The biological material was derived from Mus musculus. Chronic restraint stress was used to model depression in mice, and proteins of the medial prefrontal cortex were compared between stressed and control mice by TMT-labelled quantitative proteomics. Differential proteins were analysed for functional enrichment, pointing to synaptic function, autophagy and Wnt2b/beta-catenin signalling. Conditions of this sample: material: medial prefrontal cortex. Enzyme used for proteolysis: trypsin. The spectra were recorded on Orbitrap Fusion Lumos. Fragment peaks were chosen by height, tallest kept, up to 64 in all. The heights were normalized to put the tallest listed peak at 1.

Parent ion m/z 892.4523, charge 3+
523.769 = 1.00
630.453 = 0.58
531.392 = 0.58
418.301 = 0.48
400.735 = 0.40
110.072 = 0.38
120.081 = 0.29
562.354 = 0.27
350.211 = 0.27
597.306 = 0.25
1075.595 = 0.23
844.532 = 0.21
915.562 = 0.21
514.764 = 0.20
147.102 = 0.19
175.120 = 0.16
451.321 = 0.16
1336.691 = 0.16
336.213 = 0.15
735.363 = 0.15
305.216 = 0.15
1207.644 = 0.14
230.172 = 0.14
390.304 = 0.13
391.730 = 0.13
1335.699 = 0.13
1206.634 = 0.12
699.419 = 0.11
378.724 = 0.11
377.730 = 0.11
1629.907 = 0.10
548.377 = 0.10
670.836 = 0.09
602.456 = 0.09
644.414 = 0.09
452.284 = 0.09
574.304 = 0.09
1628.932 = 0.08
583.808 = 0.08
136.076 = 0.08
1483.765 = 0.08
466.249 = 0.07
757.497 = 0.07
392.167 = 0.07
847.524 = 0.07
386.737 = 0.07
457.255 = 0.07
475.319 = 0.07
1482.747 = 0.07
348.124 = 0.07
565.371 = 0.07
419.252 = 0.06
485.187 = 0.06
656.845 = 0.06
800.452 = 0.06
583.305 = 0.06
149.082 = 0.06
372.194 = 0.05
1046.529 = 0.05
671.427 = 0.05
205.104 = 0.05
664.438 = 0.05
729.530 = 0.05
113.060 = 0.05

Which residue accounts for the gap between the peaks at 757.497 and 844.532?
They sit 87.035 apart, and that matches serine (S) (residue mass 87.032).

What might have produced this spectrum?
[TMTpro]-LGSHTMDFFEMC[Carbamidomethyl]ASLITALAR
How sure: confident

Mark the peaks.
110.07 immonium H | 120.08 immonium F | 175.12 y1 | 305.22 cleaved tag | 348.12 internal TMD | 350.21 b4++ | 390.30 a1 | 391.73 b5-H2O++ | 400.74 b5++ | 418.30 b1 | 457.26 b6-H2O++ | 466.25 b6++ | 475.32 b2 | 485.19 internal HTMD | 514.76 b7-H2O++ | 523.77 b7++ | 562.35 b3 | 597.31 b8++ | 644.41 y6 | 670.84 b9++ | 699.42 b4 | 735.36 b10++ | 757.50 y7 | 800.45 b5 | 844.53 y8 | 915.56 y9 | 1046.53 b7 | 1075.60 y10 | 1206.63 y11 | 1207.64 y11 iso1 | 1335.70 y12 | 1482.75 y13